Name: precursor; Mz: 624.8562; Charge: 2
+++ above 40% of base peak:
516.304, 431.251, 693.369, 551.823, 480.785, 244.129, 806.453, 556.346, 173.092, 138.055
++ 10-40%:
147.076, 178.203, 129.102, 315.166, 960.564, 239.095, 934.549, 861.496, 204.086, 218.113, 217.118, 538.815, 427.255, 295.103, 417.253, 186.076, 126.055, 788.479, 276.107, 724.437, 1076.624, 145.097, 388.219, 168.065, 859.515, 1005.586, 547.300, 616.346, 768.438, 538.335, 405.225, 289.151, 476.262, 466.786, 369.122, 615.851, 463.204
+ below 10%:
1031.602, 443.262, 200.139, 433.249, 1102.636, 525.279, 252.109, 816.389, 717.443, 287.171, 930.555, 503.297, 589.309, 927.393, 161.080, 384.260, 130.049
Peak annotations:
m/z 130.05: y1-NH3+
m/z 145.10: a2+
m/z 147.08: y1+
m/z 173.09: b2+
m/z 200.14: internal-AK
m/z 218.11: y2+
m/z 244.13: b3+
m/z 287.17: a4+
m/z 289.15: y3+
m/z 315.17: b4+
m/z 384.26: internal-AAKL
m/z 388.22: y4+
m/z 405.23: internal-PAHV
m/z 431.25: b9++
m/z 443.26: b5+
m/z 476.26: internal-PAHVA
m/z 480.79: b10++
m/z 503.30: y10++
m/z 516.30: b11++
m/z 525.28: y5+
m/z 538.34: b6-H2O+
m/z 538.82: y11++
m/z 547.30: internal-PAHVAA
m/z 551.82: b12++
m/z 556.35: b6+
m/z 615.85: p-H2O++
m/z 616.35: p-NH3++
m/z 693.37: y7+
m/z 724.44: b8+
m/z 806.45: y8+
m/z 861.50: b9+
m/z 934.55: y9+
m/z 960.56: b10+
m/z 1005.59: y10+
m/z 1031.60: b11+
m/z 1076.62: y11+
m/z 1102.64: b12+
Call: TAAAKLPAHVAAQ (confidence 99%)
Chemical formula: C55H93N17O16 | Monoisotopic mass: 1247.6986 Da | Precursor mass error: -0.6 ppm | Bond coverage: 10 of 12 | Protein: Cytochrome c oxidase subunit 5C (PHYPA_020108, A9SCN6) | Position in protein: 2-14 | Stretches of unproven order: T1-A2, P7-A8

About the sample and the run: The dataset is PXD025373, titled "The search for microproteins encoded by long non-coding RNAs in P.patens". Sample source (organism): Physcomitrium patens. Recorded for this sample: material: gametophore; extract: endogenous peptides. The samples were not digested with a protease. The mass spectrometer used was Q Exactive HF, with HCD as the fragmentation method.